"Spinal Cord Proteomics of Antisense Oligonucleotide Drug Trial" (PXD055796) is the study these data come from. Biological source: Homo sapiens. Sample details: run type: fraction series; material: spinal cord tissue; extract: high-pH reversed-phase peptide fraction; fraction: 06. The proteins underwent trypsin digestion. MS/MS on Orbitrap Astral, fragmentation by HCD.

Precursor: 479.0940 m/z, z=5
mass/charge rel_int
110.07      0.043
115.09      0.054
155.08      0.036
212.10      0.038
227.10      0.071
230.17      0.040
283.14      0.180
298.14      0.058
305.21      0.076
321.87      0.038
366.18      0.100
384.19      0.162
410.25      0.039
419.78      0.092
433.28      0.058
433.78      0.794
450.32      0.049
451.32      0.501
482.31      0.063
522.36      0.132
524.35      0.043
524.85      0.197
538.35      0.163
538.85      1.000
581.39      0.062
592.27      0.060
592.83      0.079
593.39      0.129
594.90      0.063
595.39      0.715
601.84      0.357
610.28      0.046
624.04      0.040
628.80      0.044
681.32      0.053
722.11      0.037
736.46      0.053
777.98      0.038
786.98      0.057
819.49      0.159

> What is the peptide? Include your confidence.
- (tmtpro)-EK(tmtpro)PLLPGQTPEAAK(tmtpro)	0.99

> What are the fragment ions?
- 155.08: PG internal
- 227.10: PE internal
- 283.14: PGQ internal
- 298.14: PEA internal
- 305.21: cleaved tag
- 384.19: PGQT internal
- 410.25: y5++
- 433.78: b2++
- 451.32: y1
- 482.31: b3++
- 522.36: y2
- 538.85: b4++
- 592.83: y9-H2O++
- 593.39: y3
- 595.39: b5++
- 601.84: y9++
- 610.28: PGQTPE internal
- 736.46: b8++
- 777.98: b9-H2O++
- 786.98: b9++
- 819.49: y5